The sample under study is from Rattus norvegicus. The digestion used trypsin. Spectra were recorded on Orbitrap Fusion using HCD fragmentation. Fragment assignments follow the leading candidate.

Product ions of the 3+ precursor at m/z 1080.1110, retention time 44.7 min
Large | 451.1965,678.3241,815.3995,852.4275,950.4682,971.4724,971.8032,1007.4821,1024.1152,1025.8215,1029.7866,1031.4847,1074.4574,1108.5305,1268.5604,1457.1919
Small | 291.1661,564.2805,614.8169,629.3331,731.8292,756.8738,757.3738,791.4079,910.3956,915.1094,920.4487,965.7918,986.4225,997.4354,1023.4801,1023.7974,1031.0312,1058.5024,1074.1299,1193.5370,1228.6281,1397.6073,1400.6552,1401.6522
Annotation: 291.1661 is y3+ +GSK, 451.1965 is y4+ +C(cam), 564.2805 is y5+ +L, 678.3241 is y6+ +N, 791.4079 is y7+ +I, 920.4487 is y8+ +E, 1007.4821 is y9+ +S, 1108.5305 is y10+ +T, 1268.5604 is y11+ +C(cam), 1397.6073 is y12+ +E, 997.4354 is y26+++, 1029.7866 is y27+++ +P
First choice: C(triox)PPGFTQHHTAC(cam)IDNNEC(cam)TSEINLC(cam)GSK
Confidence: 30%
Could also be: none in contention